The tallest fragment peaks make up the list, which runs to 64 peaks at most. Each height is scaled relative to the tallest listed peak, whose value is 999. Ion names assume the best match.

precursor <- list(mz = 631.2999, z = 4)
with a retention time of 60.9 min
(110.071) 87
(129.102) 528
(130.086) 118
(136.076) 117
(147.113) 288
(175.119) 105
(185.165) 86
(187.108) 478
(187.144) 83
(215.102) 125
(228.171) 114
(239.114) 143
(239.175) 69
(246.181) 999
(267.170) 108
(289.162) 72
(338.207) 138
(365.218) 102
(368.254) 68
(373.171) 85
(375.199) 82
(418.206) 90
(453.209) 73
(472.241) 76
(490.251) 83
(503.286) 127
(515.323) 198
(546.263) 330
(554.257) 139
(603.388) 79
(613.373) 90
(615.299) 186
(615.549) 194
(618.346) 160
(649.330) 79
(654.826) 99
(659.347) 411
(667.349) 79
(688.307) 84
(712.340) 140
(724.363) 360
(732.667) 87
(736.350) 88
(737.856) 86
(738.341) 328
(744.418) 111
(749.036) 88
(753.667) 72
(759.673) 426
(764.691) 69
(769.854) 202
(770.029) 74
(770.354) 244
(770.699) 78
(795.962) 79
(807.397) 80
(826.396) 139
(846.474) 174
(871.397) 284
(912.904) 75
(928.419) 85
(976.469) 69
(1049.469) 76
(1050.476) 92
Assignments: 147.113 [y1 +K], 246.181 [y2 +V], 490.251 [y4 +ED], 618.346 [y5 +K], 654.826 [y11^2], 712.340 [y12^2 +D], 769.854 [y13^2 +D], 826.396 [y14^2 +L], 928.419 [y16^2 +GM(+15.99)], 736.350 [y19^3 +HTL], 770.029 [y20^3 +T], 215.102 [b2 +DV], 453.209 [b4 +TH], 554.257 [b5 +T], 724.363 [b7 +LG], 871.397 [b8 +M(+15.99)], 759.673 [b20^3], 129.102 [y1-H2O], 130.086 [y1-NH3], 228.171 [y2-H2O], 472.241 [y4-H2O], 737.856 [y13-CH4SO^2], 649.330 [b6-H2O], 807.397 [b8-CH4SO], 187.108 [a2], 615.299 [p-CH4SO^4], 239.114 [int(TH)], 373.171 [int(KED)], 110.071 [imm. H], 615.549 [p-CH4SO^4 M+1], 770.354 [y13^2 M+1]
Possible sequences:
  DVTHTLGM(+15.99)LDDNKM(+15.99)DSVKEDVK: 99%
Modified residues: oxidation on M8 and oxidation on M14
Molecular formula: C103H172N28O41S2
Precursor error: +1.1 ppm
Intensity explained: 62%
Backbone bonds with an ion: 14 of 21
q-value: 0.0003
Protein: Structural maintenance of chromosomes protein 4 (SMC4, Q12267)
Observed mass: 2521.170 Da
Order not shown by the fragments: D1-V2, N12-V17, E19-D20

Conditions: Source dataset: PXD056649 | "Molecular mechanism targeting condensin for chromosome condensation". The sample comes from Saccharomyces cerevisiae. Sample conditions: material: recombinant full-length Sgo1 with condensin holo-complex; treatment: BS3 crosslinking; extract: gel band, GluC then trypsin digest. Proteins were subjected to digestion with trypsin. Data acquired on Orbitrap Fusion Lumos.